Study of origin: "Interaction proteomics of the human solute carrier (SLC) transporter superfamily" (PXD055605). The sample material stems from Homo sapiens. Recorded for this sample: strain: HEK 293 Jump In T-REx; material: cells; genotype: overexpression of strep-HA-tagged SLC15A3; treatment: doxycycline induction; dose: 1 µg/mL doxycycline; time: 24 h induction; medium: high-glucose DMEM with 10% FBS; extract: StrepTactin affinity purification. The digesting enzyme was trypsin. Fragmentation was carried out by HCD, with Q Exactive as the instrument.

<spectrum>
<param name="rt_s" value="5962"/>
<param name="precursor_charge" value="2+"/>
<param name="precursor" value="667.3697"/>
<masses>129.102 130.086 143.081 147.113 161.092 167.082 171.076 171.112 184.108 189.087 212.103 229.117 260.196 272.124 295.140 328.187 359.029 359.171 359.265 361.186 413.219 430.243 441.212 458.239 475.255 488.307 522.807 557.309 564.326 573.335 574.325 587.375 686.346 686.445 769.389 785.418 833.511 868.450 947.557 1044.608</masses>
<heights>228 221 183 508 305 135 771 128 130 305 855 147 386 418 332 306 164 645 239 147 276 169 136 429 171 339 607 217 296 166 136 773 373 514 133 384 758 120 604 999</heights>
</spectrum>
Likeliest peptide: TSTPNFVVEVIK (almost certain, 99%)
Elemental formula: C61H100N14O19 | Monoisotopic mass: 1332.7289 Da | Error: -3.0 ppm | Bond coverage: 10 of 11 | Protein's organism: Homo sapiens | Neutral mass: 1332.725 Da | Order not fixed by the main ion series: T1-S2
Peak assignments: 129.102 is y1-H2O, 130.086 is y1-NH3, 147.113 is y1, 161.092 is a2, 171.076 is b2-H2O, 184.108 is PN-CO internal, 189.087 is b2, 212.103 is PN internal, 229.117 is VE internal, 260.196 is y2, 272.124 is b3-H2O, 328.187 is VVE internal, 359.171 is PNF internal, 359.265 is y3, 361.186 is NFV internal, 458.239 is PNFV internal, 475.255 is FVVE internal, 488.307 is y4, 522.807 is y9^2+, 557.309 is PNFVV internal, 564.326 is y10-H2O^2+, 573.335 is y10^2+, 587.375 is y5, 686.346 is PNFVVE internal, 686.445 is y6, 833.511 is y7, 947.557 is y8, 1044.608 is y9